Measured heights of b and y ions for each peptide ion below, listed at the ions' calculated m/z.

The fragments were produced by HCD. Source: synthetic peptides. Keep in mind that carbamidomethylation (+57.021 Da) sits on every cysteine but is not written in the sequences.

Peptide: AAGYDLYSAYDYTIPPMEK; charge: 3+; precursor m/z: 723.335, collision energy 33
143.081;917 b2,
147.113;5493 y1,
200.103;486 b3,
276.155;486 y2,
504.249;1781 y4,
591.277;614 b6,
601.301;10000 y5,
714.385;963 y6,
754.341;695 b7,
789.363;690 y13^2,
815.433;634 y7

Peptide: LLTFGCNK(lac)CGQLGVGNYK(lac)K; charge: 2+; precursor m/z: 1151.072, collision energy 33
227.175;3665 b2,
328.223;3218 b3,
347.229;4722 y2,
510.292;2952 y3,
681.357;10000 y5,
780.425;2023 y6,
837.446;8442 y7,
950.531;3972 y8,
1135.611;2896 y10

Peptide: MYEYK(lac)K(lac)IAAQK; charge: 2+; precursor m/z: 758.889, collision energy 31
147.113;7949 y1,
275.171;3054 y2,
295.111;8511 b2,
346.208;7324 y3,
417.246;10000 y4,
424.154;6328 b3,
465.785;1655 y7^2,
494.228;105 b6^2,
530.330;6787 y5,
547.316;1299 y8^2,
586.289;831 b8^2,
587.217;820 b4,
611.838;379 y9^2,
730.446;9995 y6,
787.333;2354 b5,
930.562;5747 y7,
987.449;583 b6,
1093.625;7954 y8,
1100.533;336 b7,
1171.570;118 b8,
1222.668;4314 y9,
1385.731;979 y10

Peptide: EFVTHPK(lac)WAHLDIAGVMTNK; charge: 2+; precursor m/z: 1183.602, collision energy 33
147.113;1138 y1,
261.156;2280 y2,
277.118;2737 b2,
362.203;4524 y3,
376.187;1354 b3,
477.234;1326 b4,
493.244;5137 y4,
614.293;3159 b5,
649.334;2881 y6,
653.322;2571 b10^2,
720.371;2805 y7,
767.378;10000 b12^2,
833.455;1755 y8,
859.438;2311 b14^2,
876.959;2810 y15^2,
887.949;4722 b15^2,
911.462;1154 b7,
937.483;1692 b16^2,
948.482;1788 y9,
1097.542;1187 b8,
1168.579;2512 b9,
1198.625;1985 y11,
1269.662;1350 y12,
1305.637;1987 b10,
1455.741;1136 y13,
1533.749;1923 b12,
1752.910;5044 y15

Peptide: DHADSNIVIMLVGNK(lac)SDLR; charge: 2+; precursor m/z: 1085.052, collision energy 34
175.119;3674 y1,
253.093;10000 b2,
288.203;7422 y2,
324.130;4158 b3,
403.230;481 y3,
439.157;2817 b4,
490.262;503 y4,
526.189;1432 b5,
640.232;4094 b6,
683.345;767 b13^2,
690.378;471 y5,
753.316;5762 b7,
804.421;371 y6,
852.385;3577 b8,
861.442;4487 y7,
960.511;3257 y8,
965.469;1937 b9,
1073.595;3694 y9,
1096.509;1114 b10,
1204.635;6562 y10,
1209.593;599 b11,
1317.719;6973 y11,
1365.683;238 b13,
1416.788;7832 y12,
1529.872;1827 y13,
1643.915;894 y14,
1730.947;1748 y15,
1845.974;1320 y16,
1917.011;1365 y17

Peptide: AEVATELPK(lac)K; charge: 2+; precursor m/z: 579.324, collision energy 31
147.113;3918 y1,
201.087;10000 b2,
300.155;2524 b3,
371.193;1467 b4,
394.232;310 y6^2,
444.282;9136 y3,
557.366;2351 y4,
601.283;114 b6,
686.408;605 y5,
714.367;31 b7,
787.456;2546 y6,
811.420;116 b8,
858.493;3147 y7,
957.562;2018 y8

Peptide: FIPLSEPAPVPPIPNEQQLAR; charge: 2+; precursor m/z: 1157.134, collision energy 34
175.119;1182 y1,
246.156;343 y2,
261.160;748 b2,
358.213;598 b3,
558.329;225 b5,
615.357;369 y5,
631.846;2355 y11^2,
955.496;2444 y8,
1165.632;609 y10,
1262.685;10000 y11,
1458.806;3040 y13,
1529.844;606 y14,
1626.896;4072 y15

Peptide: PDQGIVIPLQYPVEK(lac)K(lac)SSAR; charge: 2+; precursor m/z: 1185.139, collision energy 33
175.119;1118 y1,
213.087;732 b2,
341.146;2622 b3,
398.167;2888 b4,
420.220;288 y4,
511.251;3887 b5,
610.320;3257 b6,
723.404;944 b7,
820.452;440 y6,
820.456;440 b8,
949.495;332 y7,
1145.616;2244 y9,
1308.679;1219 y10,
1436.738;569 y11,
1549.822;400 y12,
1549.826;400 b14,
1646.875;10000 y13,
1759.959;1520 y14,
1859.027;930 y15

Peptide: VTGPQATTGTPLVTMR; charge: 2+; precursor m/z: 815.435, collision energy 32
175.119;1970 y1,
201.123;587 b2,
258.145;322 b3,
306.159;642 y2,
407.207;2832 y3,
483.256;540 b5,
506.276;938 y4,
554.293;733 b6,
574.311;82 y11^2,
619.360;169 y5,
638.340;456 y12^2,
655.341;403 b7,
686.866;1827 y13^2,
715.377;739 y14^2,
716.412;5854 y6,
756.389;232 b8,
765.901;19 y15^2,
817.460;1212 y7,
874.482;5034 y8,
975.529;6270 y9,
1076.577;10000 y10,
1124.595;79 b12,
1147.614;6250 y11,
1223.663;94 b13,
1275.673;783 y12,
1429.747;565 y14

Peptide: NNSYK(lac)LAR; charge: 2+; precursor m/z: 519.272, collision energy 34
175.119;2896 y1,
229.093;2949 b2,
246.156;3130 y2,
280.182;220 y4^2,
316.125;574 b3,
359.240;5654 y3,
361.713;498 y5^2,
405.229;82 y6^2,
479.188;85 b4,
559.356;7031 y4,
722.420;7085 y5,
809.452;10000 y6,
923.495;1097 y7